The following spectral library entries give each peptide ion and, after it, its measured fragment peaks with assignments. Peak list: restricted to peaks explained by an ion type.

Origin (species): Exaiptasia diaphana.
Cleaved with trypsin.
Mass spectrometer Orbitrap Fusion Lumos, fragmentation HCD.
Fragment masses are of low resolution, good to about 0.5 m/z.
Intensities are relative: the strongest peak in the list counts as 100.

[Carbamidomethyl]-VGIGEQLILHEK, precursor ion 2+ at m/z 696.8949
129.13 100 a1
147.14 27 y1
186.14 16 a2
214.22 52 b2
258.16 24 y2-H2O
276.24 15 y2
327.31 16 b3
413.28 25 y3
485.29 12 a5
526.40 20 y4
639.50 12 y5
863.52 13 y7-NH3
1066.61 34 y9
1067.68 25 y9 M+1
1179.73 12 y10
1236.82 12 y11
Conf.: strong, 85%

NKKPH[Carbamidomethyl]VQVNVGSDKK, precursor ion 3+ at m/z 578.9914
129.18 100 y1-H2O
147.13 36 y1
275.23 36 y2
445.38 16 b7++
477.35 14 y4
494.94 19 b8++
534.42 28 y5
634.57 20 y11++
682.72 33 y12++
731.25 36 b13++
746.86 42 y13++
747.55 39 y7
Conf.: strong, 85%